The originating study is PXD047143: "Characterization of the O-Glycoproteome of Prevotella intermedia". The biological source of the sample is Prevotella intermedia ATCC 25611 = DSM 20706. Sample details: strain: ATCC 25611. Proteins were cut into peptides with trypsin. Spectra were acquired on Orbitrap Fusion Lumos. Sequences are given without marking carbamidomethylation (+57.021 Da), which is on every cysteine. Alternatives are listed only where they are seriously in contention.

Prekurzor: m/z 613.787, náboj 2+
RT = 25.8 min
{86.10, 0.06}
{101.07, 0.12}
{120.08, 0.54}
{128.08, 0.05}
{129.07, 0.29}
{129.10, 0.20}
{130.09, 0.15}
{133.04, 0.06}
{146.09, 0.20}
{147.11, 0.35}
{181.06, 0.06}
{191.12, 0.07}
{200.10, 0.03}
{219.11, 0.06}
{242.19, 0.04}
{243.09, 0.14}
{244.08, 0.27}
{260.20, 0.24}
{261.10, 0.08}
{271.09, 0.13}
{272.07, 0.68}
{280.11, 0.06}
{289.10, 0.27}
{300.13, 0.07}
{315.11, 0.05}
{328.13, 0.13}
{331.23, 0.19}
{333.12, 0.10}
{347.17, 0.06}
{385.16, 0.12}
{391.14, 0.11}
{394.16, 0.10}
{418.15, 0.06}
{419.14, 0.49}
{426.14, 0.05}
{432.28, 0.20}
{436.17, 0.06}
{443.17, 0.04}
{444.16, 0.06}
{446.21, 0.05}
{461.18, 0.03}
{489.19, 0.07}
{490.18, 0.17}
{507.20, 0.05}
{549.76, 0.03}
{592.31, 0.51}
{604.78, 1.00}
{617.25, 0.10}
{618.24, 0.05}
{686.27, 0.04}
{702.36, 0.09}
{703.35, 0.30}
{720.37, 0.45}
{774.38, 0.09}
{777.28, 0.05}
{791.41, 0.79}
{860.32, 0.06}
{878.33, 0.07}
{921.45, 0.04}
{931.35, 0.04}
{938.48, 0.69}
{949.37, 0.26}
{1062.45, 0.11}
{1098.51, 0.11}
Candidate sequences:
* QCFAQCTALK (99%)
Mods: only the fixed ones
Chemical formula: C51H83N15O16S2
Explained intensity: 83%
Cleavages seen: 9 of 9
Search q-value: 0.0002
Protein match: Uncharacterized protein (CUB97_08005, A0A2D3M5J7)
Protein's organism: Prevotella intermedia
Termini: one end was not made by the enzyme
Assignments:
immonium L/I	86.10
a1	101.07
immonium F	120.08
y1-H2O	129.10
y1-NH3	130.09
immonium C(cam)	133.04
y1	147.11
internal FA-CO	191.12
internal AQ	200.10
internal FA	219.11
y2-H2O	242.19
y2	260.20
a2	261.10
b2-H2O	271.09
b2-NH3	272.07
b2	289.10
internal CTA-H2O	315.11
y3	331.23
internal CTA	333.12
internal FAQ	347.17
b3-H2O	418.15
b3-NH3	419.14
y4	432.28
b3	436.17
internal CTAL	446.21
internal AQCT	461.18
b4-H2O	489.19
b4-NH3	490.18
b4	507.20
y9^2	549.76
y5	592.31
precursor-H2O^2	604.78
b5-H2O	617.25
b5-NH3	618.24
y6-H2O	702.36
y6-NH3	703.35
y6	720.37
y7-NH3	774.38
b6-H2O	777.28
y7	791.41
b7-H2O	878.33
y8-NH3	921.45
y8	938.48
b8-H2O	949.37
b9-H2O	1062.45
y9	1098.51